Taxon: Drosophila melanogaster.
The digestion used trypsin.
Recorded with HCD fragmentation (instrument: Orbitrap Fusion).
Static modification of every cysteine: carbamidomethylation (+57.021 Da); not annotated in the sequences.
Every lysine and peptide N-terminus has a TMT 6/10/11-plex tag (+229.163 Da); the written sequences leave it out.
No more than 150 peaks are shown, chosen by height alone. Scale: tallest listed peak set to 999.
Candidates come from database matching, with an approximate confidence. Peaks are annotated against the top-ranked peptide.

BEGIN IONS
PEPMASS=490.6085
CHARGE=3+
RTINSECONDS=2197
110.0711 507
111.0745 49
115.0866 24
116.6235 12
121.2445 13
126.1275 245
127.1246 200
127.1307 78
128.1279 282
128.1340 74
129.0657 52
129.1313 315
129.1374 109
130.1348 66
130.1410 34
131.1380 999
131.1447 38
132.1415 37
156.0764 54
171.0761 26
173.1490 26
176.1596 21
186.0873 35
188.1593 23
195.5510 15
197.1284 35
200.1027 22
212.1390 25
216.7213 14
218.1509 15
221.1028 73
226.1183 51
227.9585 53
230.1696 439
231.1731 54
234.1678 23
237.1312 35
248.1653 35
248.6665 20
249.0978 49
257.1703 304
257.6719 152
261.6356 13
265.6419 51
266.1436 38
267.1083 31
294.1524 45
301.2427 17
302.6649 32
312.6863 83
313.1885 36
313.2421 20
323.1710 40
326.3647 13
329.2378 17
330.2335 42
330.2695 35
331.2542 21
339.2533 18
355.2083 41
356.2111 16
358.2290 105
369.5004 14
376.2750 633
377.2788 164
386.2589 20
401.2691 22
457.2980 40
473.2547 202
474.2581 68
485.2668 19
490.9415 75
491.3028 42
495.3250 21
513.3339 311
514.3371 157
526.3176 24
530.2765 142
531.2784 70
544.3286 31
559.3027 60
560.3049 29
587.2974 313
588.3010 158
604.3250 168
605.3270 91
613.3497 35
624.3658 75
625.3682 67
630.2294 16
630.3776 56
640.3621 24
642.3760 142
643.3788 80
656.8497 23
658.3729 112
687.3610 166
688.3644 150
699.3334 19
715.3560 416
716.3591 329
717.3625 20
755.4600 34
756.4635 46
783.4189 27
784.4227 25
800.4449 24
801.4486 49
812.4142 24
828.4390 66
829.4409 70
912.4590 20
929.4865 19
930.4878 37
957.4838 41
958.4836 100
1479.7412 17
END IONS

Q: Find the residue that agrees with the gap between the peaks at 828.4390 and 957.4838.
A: Gap of 129.0448 observed, consistent with residue mass 129.0426 for glutamate (E).

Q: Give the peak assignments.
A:
Imm-H	110.0711
Imm-H isotope	111.0745
reporter ion	126.1275
reporter ion	127.1246
reporter ion	127.1307
reporter ion	128.1279
reporter ion	128.1340
reporter ion	129.1313
reporter ion	129.1374
reporter ion	130.1348
reporter ion	130.1410
reporter ion	131.1380
reporter ion	131.1447
reporter ion isotope	132.1415
GQ internal	186.0873
whole tag	230.1696
whole tag isotope	231.1731
EH-H2O internal	249.0978
y2^2+	257.1703
y2^2+ isotope	257.6719
EH internal	267.1083
y3-H2O^2+	312.6863
y3-H2O^2+ isotope	313.1885
a1	330.2335
b1	358.2290
y1	376.2750
y1 isotope	377.2788
b2	473.2547
b2 isotope	474.2581
y2-H2O	495.3250
y2	513.3339
y2 isotope	514.3371
b3	530.2765
b3 isotope	531.2784
a4	559.3027
a4 isotope	560.3049
b4	587.2974
b4 isotope	588.3010
y3-H2O	624.3658
y3	642.3760
y3 isotope	643.3788
a5	687.3610
a5 isotope	688.3644
b5	715.3560
b5 isotope	716.3591
b5 2nd isotope	717.3625
y4	755.4600
a6	800.4449
b6	828.4390
b6 isotope	829.4409
a7	929.4865
b7	957.4838

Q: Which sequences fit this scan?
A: QDGGQLEHK (confident)

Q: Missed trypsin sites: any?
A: Missed sites: 0.

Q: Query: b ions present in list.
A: b1, b2, b3, b4, b5, b6 and b7.

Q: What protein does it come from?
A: Dilute class unconventional myosin, isoform C (didum, A1Z6Z8), residues 1377 to 1385; the same sequence is also encoded elsewhere (other genes: 1).